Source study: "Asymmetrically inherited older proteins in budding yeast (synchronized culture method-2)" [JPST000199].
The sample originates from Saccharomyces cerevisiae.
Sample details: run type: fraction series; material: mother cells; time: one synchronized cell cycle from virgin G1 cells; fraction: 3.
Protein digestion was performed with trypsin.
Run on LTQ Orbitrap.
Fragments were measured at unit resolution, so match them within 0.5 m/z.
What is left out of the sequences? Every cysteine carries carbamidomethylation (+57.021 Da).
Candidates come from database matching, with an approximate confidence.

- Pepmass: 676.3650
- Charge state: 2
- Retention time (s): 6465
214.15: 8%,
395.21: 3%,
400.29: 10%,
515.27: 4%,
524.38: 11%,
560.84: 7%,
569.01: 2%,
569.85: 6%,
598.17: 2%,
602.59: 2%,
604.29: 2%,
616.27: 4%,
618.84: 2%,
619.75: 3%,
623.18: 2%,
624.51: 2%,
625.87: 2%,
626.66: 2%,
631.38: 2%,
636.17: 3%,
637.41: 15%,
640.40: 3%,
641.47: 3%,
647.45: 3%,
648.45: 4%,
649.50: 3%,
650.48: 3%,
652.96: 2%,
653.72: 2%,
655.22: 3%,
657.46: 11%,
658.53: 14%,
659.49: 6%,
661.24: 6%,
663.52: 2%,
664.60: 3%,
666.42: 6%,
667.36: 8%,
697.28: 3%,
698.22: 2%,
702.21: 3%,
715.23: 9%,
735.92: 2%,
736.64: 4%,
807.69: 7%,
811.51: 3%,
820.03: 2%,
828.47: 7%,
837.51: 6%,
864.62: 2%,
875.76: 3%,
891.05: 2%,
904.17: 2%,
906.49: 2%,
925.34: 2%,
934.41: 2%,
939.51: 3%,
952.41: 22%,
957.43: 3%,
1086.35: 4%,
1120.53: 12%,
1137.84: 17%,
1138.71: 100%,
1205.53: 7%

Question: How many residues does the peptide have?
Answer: Residues: 11.

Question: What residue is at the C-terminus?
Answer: Lysine (K).

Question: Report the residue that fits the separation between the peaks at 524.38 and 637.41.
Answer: Here the gap is 113.03, a match for leucine or isoleucine (L/I) with its residue mass of 113.08.

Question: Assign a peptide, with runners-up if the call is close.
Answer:
1. NVWDTVIEELK[Label:13C(6)] (confidence 99%)

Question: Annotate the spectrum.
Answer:
y9+ 1138.71
y8+ 952.41
y5+ 637.41
y9-H2O+ 1120.53
y4+ 524.38
b3+ 400.29
b6+ 715.23
parent-H2O++ 667.36
b2+ 214.15
b7+ 828.47
y9++ 569.85
y7+ 837.51
y6+ 736.64
b4+ 515.27
b5+ 616.27
b6-H2O+ 697.28
b8-H2O+ 939.51
y3+ 395.21
b7-NH3+ 811.51
b8+ 957.43

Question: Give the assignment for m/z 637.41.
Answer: At m/z 637.41: y5+, corresponding to the last 5 residues (IEELK), charge 1+.

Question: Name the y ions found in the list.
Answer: y3, y4, y5, y6, y7, y8 and y9.

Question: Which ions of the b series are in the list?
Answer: b2, b3, b4, b5, b6, b7 and b8.